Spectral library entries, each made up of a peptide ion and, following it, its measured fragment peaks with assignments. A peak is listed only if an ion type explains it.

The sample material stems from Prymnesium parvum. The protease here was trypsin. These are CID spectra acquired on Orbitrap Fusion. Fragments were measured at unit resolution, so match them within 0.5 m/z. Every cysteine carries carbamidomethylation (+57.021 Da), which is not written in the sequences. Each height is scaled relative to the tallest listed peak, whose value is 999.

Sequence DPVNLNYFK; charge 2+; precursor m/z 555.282
[185.10,103] a2 / [213.10,153] b2 / [294.16,228] y2 or b3-H2O / [312.27,316] b3 / [409.18,107] b4-NH3 / [426.16,166] b4
[457.27,265] y3 / [511.25,86] a5 / [539.27,219] b5 / [546.23,520] precursor-H2O++ / [571.29,272] y4 / [684.38,452] y5
[685.34,128] y5 isotope / [798.44,999] y6 / [799.40,615] y6 isotope / [897.44,259] y7 / [946.45,93] b8-NH3 / [963.33,86] b8
Conf.: 99%

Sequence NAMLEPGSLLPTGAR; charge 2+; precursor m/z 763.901
[289.12,23] a3 / [317.14,121] b3 / [430.28,79] b4 / [483.26,39] y5-H2O / [501.40,249] y5 / [531.21,28] a5
[542.28,121] b5-NH3 / [559.22,348] b5 / [614.40,125] y6 / [671.34,61] y13++ / [695.26,54] b7-H2O / [727.38,45] y7
[754.89,97] precursor-H2O++ / [800.30,26] b8 / [913.38,71] b9 / [968.61,999] y10 / [1026.56,227] b10 / [1097.63,231] y11
[1210.71,109] y12
Conf.: 99%